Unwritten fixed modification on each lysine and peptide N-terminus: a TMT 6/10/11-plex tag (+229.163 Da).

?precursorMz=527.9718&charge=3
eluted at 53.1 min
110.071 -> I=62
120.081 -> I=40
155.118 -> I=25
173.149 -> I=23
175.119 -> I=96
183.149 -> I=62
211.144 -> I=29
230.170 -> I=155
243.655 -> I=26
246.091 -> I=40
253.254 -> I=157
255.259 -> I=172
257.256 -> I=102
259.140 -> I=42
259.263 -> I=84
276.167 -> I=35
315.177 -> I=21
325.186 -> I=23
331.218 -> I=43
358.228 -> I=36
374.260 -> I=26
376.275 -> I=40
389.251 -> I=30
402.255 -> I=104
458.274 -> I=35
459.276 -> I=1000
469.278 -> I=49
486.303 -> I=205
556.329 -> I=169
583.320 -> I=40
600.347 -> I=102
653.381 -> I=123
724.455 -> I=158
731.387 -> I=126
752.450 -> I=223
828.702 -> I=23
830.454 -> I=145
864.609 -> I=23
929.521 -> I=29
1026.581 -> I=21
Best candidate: TAGPPVVMNPITR
Confidence: 0.99
Formula: C67[13C]4H121N18[15N]O19S
Mass error: +1.5 ppm
Cleavages seen: 12 of 12
Protein: Uncharacterized protein (KIW84_032485, A0A9D5B1X2)
Position in protein: 95-107
Species: Pisum sativum
Precursor neutral mass: 1580.894 Da
Annotation:
mz,ion
175.119,y1
183.149,internal PI-CO
211.144,internal PI
230.170,tag ion
243.655,y4++
246.091,internal MN
259.140,y2-NH3
276.167,y2
325.186,internal NPI
331.218,b1
374.260,a2
389.251,y3
402.255,b2
459.276,b3
469.278,y4-NH3
486.303,y4
556.329,b4
583.320,y5-NH3
600.347,y5
653.381,b5
724.455,a6
731.387,y6
752.450,b6
830.454,y7
929.521,y8
1026.581,y9

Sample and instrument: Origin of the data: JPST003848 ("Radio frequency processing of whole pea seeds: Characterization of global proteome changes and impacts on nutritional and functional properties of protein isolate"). The sample comes from Lathyrus oleraceus subsp. oleraceus. The sample: material: seed protein isolate. The protease here was trypsin. MS/MS acquired on Q Exactive.